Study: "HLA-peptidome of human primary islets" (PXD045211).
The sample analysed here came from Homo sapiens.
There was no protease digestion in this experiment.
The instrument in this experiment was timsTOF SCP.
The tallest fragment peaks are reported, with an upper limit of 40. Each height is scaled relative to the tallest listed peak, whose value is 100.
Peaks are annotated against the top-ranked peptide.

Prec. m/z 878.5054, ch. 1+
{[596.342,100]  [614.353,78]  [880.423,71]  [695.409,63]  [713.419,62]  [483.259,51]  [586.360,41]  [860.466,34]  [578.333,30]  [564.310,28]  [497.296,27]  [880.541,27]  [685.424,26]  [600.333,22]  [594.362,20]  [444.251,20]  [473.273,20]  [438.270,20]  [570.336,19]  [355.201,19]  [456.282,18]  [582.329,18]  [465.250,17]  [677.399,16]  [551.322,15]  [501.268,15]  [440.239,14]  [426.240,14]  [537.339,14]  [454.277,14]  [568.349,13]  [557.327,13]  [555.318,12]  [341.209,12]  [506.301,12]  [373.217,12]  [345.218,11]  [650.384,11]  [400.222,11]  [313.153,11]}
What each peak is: 596.342: b7-H2O; 614.353: b7; 695.409: b8-H2O; 713.419: b8; 483.259: b6-H2O; 586.360: a7; 685.424: a8; 444.251: b5; 473.273: a6; 355.201: b4-H2O; 501.268: b6; 426.240: b5-H2O; 506.301: y5; 373.217: b4; 345.218: a4
Rank 1: GTTIAGLVF, confident, 99%
Modifications: none
Molecular formula: C41H67N9O12
Source protein: Proteasome subunit beta type-10 (PSMB10, P40306)
Position in protein: 39-47
Taxon: Homo sapiens
Order not shown by the fragments: G1-I4